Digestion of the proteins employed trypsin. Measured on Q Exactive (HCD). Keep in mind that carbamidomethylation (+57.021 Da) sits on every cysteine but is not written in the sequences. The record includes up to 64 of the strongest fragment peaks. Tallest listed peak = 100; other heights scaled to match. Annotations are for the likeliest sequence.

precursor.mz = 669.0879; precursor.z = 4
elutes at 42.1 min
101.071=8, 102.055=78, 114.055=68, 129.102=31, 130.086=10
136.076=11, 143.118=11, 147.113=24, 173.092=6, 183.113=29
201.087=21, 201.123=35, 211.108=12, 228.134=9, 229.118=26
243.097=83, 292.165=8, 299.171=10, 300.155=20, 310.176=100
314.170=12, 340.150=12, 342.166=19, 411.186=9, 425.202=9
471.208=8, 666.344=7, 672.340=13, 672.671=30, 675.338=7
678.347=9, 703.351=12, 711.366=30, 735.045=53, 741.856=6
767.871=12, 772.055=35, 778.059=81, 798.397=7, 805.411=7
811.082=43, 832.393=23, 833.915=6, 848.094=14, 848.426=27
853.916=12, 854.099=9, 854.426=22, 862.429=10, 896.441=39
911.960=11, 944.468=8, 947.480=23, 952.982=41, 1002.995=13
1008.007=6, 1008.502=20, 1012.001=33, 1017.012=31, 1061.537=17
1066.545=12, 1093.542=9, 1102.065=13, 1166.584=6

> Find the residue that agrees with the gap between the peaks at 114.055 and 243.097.
The peaks are 129.042 apart, matching glutamate (E) with residue mass 129.043.

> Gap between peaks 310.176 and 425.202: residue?
Here the gap is 115.026, a match for aspartate (D) with its residue mass of 115.027.

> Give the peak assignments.
- 147.113: y1 +K
- 310.176: y2 +Y
- 425.202: y3 +D
- 666.344: y5 +LQ
- 703.351: y11++
- 767.871: y12++ +E
- 832.393: y13++ +E
- 896.441: y14++ +K
- 952.982: y15++ +L
- 1017.012: y16++ +Q
- 678.347: y16+++
- 1066.545: y17++ +V
- 711.366: y17+++
- 1102.065: y18++ +A
- 735.045: y18+++
- 1166.584: y19++ +E
- 778.059: y19+++
- 811.082: y20+++ +V
- 854.099: y21+++ +E
- 114.055: b1 +[Acetyl]-A
- 243.097: b2 +E
- 342.166: b3 +V
- 471.208: b4 +E
- 798.397: b14++
- 129.102: y1-H2O
- 130.086: y1-NH3
- 292.165: y2-H2O
- 944.468: y15-NH3++
- 1008.007: y16-H2O++
- 1008.502: y16-NH3++
- 1093.542: y18-NH3++
- 314.170: a3
- 173.092: int(EA-CO)
- 201.087: int(EA)
- 201.123: int(EV-CO)
- 211.108: int(EV-H2O)
- 228.134: int(VQ)
- 229.118: int(EV)
- 299.171: int(AVQ)
- 300.155: int(VEA)
- 101.071: imm(Q)
- 102.055: imm(E)
- 136.076: imm(Y)
- 854.426: y21+++ 13C

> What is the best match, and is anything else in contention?
1. [Acetyl]-AEVEAVQLKEEGNRHFQLQDYK | 0.99

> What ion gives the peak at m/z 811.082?
m/z 811.082: y20+++, the last 20 residues (VEAVQLKEEGNRHFQLQDYK), charge 3+.

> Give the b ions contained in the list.
b1, b2, b3, b4 and b14.

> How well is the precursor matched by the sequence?
We calculate m/z 669.0871, so the error is +1.1 ppm.

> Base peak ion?
You are looking at y2 at m/z 310.176, which corresponds to the last 2 residues (YK), charge 1+.